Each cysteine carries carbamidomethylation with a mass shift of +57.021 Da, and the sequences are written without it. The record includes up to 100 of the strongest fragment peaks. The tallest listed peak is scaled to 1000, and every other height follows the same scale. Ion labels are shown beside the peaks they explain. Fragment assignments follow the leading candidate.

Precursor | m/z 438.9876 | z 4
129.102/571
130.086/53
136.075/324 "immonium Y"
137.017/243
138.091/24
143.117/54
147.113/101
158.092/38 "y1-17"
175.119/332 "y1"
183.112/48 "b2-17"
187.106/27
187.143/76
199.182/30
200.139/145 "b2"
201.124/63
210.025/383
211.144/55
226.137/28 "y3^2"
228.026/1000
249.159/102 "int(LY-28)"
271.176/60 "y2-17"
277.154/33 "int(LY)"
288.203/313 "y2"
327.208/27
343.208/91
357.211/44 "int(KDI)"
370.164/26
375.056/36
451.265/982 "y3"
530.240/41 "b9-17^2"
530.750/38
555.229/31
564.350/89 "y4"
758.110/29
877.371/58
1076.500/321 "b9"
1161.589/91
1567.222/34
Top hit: AKEENFNKDILYLR (0.90)
Formula: C79H125N21O24
Mass error: +0.4 ppm
Share of listed intensity explained: 48%
Bonds covered: 6 of 13
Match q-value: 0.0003

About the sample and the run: Sampled organism(s): Flavobacterium johnsoniae. The sample: strain: CJ1827 (streptomycin-resistant derivative of ATCC 17061); material: cell lysate; medium: Casitone Yeast Extract (CYE); extract: anti-GFP co-immunoprecipitation after DSSO cross-linking. The peptides result from digestion with trypsin. Acquisition instrument: Q Exactive Plus. The peak lists were processed by MaxQuant, which moves fragments of known charge to their 1+ m/z.